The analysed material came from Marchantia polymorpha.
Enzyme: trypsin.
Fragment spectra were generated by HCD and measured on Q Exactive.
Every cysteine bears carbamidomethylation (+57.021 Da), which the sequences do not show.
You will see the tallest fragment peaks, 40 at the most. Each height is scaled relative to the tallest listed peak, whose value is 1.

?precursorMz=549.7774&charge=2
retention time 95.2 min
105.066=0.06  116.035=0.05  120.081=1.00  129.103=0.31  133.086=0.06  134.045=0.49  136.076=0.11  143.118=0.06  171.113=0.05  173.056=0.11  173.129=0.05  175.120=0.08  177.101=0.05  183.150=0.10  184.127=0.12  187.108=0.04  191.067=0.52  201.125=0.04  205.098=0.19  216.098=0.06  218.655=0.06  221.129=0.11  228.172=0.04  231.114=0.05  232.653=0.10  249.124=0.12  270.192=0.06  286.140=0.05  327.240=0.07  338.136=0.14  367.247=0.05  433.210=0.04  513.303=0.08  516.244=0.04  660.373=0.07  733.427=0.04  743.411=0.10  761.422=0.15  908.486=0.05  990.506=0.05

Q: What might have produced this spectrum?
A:
1. KVVGEFTFGD, 99%

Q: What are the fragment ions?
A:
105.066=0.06 [unknown]  116.035=0.05 [y1-H2O]  120.081=1.00 [imm(F)]  129.103=0.31 [unknown]  133.086=0.06 [unknown]  134.045=0.49 [y1]  136.076=0.11 [unknown]  143.118=0.06 [unknown]  171.113=0.05 [unknown]  173.056=0.11 [y2-H2O]  173.129=0.05 [unknown]  175.120=0.08 [unknown]  177.101=0.05 [int. FG-CO]  183.150=0.10 [unknown]  184.127=0.12 [unknown]  187.108=0.04 [unknown]  191.067=0.52 [y2]  201.125=0.04 [unknown]  205.098=0.19 [int. FG]  216.098=0.06 [unknown]  218.655=0.06 [unknown]  221.129=0.11 [int. FT-CO]  228.172=0.04 [b2]  231.114=0.05 [int. FT-H2O]  232.653=0.10 [unknown]  249.124=0.12 [int. FT]  270.192=0.06 [unknown]  286.140=0.05 [int. VGE]  327.240=0.07 [b3]  338.136=0.14 [y3]  367.247=0.05 [unknown]  433.210=0.04 [int. VGEF]  513.303=0.08 [b5]  516.244=0.04 [unknown]  660.373=0.07 [b6]  733.427=0.04 [a7]  743.411=0.10 [b7-H2O]  761.422=0.15 [b7]  908.486=0.05 [b8]  990.506=0.05 [unknown]